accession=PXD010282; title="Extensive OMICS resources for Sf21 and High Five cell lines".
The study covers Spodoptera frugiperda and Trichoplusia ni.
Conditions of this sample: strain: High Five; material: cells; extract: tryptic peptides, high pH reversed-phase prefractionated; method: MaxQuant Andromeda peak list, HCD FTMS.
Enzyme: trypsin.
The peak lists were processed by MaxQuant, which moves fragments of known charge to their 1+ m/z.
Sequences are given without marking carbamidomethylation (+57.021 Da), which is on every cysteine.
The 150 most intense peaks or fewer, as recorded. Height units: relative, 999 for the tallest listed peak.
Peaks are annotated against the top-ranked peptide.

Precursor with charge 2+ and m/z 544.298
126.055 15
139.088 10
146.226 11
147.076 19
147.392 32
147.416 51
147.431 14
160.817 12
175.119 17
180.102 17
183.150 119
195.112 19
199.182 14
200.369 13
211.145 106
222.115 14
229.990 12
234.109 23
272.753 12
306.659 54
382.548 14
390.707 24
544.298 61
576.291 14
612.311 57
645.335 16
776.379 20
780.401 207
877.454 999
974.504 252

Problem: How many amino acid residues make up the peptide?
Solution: The peptide has 10 residues.

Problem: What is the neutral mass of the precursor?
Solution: The m/z less the proton mass (1.00728), all multiplied by 2, is 1086.581 Da.

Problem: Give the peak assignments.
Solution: y1 +R = 175.119; y5 = 612.311; y5²⁺ = 306.659; y7 +PA = 780.401; y7²⁺ = 390.707; y8 +P = 877.454; y9 +P = 974.504; b2 +LP = 211.145; a2 = 183.150; prec²⁺ = 544.298; internal PP = 195.112

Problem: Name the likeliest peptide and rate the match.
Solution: LPPPAPPNER (98%)

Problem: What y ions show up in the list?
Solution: y1, y5, y7, y8 and y9.

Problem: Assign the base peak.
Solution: Assignment for m/z 877.454: y8, i.e. the last 8 residues (PPAPPNER), charge 1+.

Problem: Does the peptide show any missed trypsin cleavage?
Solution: No, none.